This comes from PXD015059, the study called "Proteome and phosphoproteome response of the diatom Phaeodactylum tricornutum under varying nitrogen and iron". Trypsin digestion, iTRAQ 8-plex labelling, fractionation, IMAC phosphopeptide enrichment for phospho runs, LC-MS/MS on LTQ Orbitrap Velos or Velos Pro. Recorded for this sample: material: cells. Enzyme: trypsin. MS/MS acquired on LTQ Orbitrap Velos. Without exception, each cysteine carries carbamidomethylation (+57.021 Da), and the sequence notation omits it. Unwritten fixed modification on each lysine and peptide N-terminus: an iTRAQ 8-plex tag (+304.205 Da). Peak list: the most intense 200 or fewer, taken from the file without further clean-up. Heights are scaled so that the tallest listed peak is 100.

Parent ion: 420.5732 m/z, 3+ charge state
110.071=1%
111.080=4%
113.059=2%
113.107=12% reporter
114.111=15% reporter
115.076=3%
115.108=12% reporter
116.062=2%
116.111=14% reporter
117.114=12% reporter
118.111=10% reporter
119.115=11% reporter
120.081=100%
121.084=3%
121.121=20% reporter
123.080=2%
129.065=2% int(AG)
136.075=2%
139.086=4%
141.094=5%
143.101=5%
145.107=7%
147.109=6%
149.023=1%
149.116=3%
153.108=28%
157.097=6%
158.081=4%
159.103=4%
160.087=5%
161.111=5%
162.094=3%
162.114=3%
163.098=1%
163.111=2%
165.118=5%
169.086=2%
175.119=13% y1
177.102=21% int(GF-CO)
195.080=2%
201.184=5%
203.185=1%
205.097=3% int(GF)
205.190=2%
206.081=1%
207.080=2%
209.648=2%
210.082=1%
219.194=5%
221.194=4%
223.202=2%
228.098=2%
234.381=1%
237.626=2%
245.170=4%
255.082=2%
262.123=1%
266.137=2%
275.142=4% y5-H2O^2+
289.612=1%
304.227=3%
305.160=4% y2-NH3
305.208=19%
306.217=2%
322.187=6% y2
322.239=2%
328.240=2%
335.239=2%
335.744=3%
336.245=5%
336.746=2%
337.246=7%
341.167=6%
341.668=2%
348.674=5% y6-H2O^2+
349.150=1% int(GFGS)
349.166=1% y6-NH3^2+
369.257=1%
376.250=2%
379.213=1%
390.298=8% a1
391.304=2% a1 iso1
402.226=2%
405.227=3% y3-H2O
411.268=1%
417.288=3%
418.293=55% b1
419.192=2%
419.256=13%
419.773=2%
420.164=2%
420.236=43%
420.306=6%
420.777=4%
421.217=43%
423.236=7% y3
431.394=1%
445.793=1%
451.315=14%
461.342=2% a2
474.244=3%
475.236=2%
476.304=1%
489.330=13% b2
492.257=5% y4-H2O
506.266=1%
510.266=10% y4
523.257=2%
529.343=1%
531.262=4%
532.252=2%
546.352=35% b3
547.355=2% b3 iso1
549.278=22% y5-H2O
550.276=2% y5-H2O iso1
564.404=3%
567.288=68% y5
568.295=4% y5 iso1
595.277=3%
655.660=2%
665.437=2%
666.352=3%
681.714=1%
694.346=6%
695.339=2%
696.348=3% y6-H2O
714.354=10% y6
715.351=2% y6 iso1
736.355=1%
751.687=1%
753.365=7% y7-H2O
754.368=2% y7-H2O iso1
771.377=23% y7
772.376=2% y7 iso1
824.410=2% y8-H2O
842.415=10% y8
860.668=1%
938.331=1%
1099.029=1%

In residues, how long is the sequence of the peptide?
Peptide length = 9 residues.

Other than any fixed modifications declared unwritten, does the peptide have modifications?
No, none.

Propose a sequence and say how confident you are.
LAGFGSTFR
P(correct): 99%